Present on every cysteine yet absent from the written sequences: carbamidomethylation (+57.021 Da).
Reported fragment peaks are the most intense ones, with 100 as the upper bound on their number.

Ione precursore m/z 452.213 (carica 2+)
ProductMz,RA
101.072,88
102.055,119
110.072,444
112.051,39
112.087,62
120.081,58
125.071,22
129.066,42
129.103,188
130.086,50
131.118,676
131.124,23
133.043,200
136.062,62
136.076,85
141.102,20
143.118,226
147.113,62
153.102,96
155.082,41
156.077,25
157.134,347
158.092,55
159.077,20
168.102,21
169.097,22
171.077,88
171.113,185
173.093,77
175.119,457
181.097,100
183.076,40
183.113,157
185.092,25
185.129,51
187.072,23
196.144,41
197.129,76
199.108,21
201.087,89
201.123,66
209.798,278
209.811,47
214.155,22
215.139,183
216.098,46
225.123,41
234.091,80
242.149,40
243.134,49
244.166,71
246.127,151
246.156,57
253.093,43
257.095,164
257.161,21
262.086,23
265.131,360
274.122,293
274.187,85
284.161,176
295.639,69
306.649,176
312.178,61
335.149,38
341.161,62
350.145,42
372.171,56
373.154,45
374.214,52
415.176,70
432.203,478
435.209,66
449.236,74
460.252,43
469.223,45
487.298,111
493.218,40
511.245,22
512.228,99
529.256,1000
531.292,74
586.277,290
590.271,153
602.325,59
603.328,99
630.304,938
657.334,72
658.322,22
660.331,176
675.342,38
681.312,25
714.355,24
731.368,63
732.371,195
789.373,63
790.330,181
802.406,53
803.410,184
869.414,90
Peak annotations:
* 175.119 = y1
* 335.149 = y2
* 432.203 = y3
* 529.256 = y4
* 265.131 = y4++
* 630.304 = y5
* 790.330 = y6
* 274.122 = b2
* 158.092 = y1-NH3
* 415.176 = y3-NH3
* 511.245 = y4-H2O
* 512.228 = y4-NH3
* 306.649 = y5-H2O++
* 246.127 = a2
* 112.087 = R-NH3 immonium
* 133.043 = C(cam) immonium
Peptide: LCTPPCR
How sure: confident
Next best: none
Calculated mass: 902.4102 Da
Order not shown by the fragments: none
Apparently also in the isolation window: VAEDIQAR (2+, m/z 451.24): b2 171.113, y2 246.156, y3 374.214, y4 487.298, y5 602.325, y6 731.368, y7 802.406

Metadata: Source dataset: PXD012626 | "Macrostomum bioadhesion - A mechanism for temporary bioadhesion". The analysed material came from Macrostomum lignano. The sample: strain: DV1; material: tail tissue; extract: deglycosylated. The peptides result from digestion with trypsin. The mass spectrometer used was Q Exactive, with HCD as the fragmentation method.